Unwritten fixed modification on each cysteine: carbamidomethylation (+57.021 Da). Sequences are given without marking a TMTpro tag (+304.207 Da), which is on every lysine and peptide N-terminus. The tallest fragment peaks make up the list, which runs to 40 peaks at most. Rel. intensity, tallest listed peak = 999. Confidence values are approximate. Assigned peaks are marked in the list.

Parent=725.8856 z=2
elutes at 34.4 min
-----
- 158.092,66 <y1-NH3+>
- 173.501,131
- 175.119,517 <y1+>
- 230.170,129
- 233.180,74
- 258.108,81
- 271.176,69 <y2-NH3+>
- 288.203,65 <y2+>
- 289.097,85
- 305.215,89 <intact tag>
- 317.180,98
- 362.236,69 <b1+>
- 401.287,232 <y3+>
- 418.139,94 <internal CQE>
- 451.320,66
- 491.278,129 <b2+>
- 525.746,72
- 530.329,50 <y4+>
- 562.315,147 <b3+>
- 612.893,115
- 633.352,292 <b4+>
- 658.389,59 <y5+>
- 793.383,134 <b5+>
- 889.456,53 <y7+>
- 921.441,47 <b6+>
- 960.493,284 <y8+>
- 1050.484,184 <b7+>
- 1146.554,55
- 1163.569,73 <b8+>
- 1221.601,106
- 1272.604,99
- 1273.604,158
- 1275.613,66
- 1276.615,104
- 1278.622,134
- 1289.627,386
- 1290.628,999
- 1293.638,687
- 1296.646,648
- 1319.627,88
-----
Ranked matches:
1. GEAACQELLR 0.99
Mods: only the fixed ones
Error: -0.3 ppm
Observed mass: 1449.757 Da

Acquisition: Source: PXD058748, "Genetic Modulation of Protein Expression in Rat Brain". The analysed material came from Rattus norvegicus. Conditions of this sample: material: whole brain. Digestion protease: trypsin. Instrument and fragmentation method: Orbitrap Fusion, HCD.